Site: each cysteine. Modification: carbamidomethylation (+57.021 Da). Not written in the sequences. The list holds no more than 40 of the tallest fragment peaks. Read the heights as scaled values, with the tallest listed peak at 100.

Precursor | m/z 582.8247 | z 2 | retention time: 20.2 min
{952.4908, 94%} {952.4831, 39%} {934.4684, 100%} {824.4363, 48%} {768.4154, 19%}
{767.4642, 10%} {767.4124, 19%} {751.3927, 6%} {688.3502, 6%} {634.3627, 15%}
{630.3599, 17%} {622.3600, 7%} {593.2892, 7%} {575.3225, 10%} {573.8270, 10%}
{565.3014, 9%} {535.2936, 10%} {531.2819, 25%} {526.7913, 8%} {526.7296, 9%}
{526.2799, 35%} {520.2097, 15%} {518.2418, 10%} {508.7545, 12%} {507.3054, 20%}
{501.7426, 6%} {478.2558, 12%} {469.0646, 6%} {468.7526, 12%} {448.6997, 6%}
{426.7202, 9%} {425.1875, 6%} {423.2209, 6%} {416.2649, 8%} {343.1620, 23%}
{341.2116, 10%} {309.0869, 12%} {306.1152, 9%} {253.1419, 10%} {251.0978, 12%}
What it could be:
1. LVQGHVDGLAR - 99%
Elemental formula: C50H85N17O15; Matched intensity: 55%; Bonds covered: 7 of 10; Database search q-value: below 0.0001; Taxon: Caulobacter vibrioides; Precursor neutral mass: 1163.635 Da
Fragment ions: 341.2116 is b3+, 416.2649 is y4+, 526.2799 is y10++, 531.2819 is y5+, 535.2936 is b5+, 573.8270 is precursor-H2O++, 630.3599 is y6+, 634.3627 is b6+, 767.4124 is y7+, 824.4363 is y8+, 934.4684 is y9-H2O+, 952.4908 is y9+

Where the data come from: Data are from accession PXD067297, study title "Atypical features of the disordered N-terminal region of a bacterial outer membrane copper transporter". The analysed material came from Caulobacter vibrioides NA1000. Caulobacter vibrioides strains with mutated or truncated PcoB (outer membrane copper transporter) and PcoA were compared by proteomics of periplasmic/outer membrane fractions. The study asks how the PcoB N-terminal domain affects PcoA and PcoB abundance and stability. Recorded for this sample: strain: NA1000; medium: PYE. The digesting enzyme was trypsin. Note that the instrument was timsTOF Pro.